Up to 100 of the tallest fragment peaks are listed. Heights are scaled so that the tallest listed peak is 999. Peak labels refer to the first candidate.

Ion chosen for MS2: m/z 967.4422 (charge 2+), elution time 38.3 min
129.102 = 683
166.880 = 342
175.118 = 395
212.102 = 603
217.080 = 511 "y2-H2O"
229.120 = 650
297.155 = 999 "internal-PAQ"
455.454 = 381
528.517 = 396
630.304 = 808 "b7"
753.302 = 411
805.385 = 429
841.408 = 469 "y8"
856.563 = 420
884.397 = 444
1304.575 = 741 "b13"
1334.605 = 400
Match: VSGLESGGYENPNPAQVES
Confidence: possible, 60%
Alternatives: anything else, possible, 40%

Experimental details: The sample was prepared from Arabidopsis thaliana. The study examines how Rubisco large subunit (RbcL) in Arabidopsis is processed at its N-terminus by chloroplast aminopeptidases (MetAP1C, AMPP2) and the acetyltransferase GNAT7. It asks how disrupting this pathway affects Rubisco assembly, stimulation and stability. This dataset is a quantitative proteome analysis related to AMPP2. The enzyme used for digestion was trypsin. Peptides were fragmented with HCD and the spectra were recorded on Orbitrap Exploris 480.